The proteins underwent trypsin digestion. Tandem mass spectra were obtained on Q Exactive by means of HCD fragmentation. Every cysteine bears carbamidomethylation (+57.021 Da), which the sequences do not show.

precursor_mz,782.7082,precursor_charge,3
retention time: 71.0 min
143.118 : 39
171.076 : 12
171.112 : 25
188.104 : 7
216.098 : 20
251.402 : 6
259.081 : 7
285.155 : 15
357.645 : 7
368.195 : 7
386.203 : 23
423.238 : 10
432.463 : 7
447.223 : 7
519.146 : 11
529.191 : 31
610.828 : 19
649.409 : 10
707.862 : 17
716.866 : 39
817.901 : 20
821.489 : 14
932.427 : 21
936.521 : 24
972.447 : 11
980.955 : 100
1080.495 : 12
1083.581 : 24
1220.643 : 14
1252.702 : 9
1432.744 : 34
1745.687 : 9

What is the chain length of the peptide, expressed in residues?
21 amino acid residues.

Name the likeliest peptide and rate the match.
GLNTPNDSDPDHFDTAILFTR (almost certain, 99%)

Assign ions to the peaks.
  423.24 y3
  649.41 y5
  821.49 y7
  936.52 y8
  1083.58 y9
  1220.64 y10
  610.83 y10++
  1432.74 y12
  716.87 y12++
  817.90 y14++
  932.43 y16++
  980.96 y17++
  171.11 b2
  285.16 b3
  386.20 b4
  707.86 y12-H2O++
  972.45 y17-NH3++
  368.20 b4-H2O
  143.12 a2
  188.10 int NT-CO
  216.10 int NT
  529.19 int PNDSD

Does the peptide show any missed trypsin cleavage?
None were missed.